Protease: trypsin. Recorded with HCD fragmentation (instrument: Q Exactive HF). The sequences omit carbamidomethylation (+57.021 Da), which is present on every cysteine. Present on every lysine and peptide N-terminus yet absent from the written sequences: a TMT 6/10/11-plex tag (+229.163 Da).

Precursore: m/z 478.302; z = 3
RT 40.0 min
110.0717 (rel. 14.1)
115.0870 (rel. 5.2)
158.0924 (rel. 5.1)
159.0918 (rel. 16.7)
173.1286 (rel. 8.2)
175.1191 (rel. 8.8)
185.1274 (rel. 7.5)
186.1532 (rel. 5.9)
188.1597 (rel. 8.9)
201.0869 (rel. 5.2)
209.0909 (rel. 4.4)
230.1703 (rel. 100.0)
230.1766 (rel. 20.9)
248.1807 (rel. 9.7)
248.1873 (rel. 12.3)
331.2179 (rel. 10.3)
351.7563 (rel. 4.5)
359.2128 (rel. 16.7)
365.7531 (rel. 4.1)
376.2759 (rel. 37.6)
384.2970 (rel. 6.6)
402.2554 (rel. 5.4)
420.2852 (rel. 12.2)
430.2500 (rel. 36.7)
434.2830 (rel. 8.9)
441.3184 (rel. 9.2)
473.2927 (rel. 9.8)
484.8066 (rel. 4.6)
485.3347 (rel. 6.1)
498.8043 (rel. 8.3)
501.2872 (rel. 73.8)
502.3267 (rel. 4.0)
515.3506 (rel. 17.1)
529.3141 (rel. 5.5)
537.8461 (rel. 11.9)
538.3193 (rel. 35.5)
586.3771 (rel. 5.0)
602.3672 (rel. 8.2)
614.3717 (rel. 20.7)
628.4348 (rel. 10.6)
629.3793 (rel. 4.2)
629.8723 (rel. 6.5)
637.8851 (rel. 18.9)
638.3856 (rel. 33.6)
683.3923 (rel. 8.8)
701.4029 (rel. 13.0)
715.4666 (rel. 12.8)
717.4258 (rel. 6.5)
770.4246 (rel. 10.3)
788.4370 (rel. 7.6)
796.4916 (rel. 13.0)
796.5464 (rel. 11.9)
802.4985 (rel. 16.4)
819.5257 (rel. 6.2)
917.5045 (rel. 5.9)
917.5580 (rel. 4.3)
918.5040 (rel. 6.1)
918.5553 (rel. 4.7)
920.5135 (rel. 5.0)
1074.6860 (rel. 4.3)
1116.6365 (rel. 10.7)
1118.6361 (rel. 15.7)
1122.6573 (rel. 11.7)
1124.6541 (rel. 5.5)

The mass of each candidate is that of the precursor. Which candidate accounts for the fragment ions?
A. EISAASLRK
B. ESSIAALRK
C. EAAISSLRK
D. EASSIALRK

Option C. Ion matches (b and y): 7 for A, 6 for B, 12 for C and 8 for D.

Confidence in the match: secure
Peak annotations:
| m/z | ion |
|---|---|
| 230.1703 | tag ion |
| 501.2872 | b3 |
| 376.2759 | y1 |
| 430.2500 | b2 |
| 614.3717 | b4 |
| 515.3506 | y2-NH3 |
| 359.2128 | b1 |
| 802.4985 | y5-NH3 |
| 701.4029 | b5 |
| 715.4666 | y4-NH3 |
| 537.8461 | y8++ |
| 628.4348 | y3-NH3 |
| 770.4246 | b6-H2O |
| 331.2179 | a1 |
| 473.2927 | a3 |
| 683.3923 | b5-H2O |
| 788.4370 | b6 |
| 819.5257 | y5 |
| 529.3141 | b8++ |
| 402.2554 | a2 |
| 586.3771 | a4 |
| 1074.6860 | y8 |
| 502.3267 | y7++ |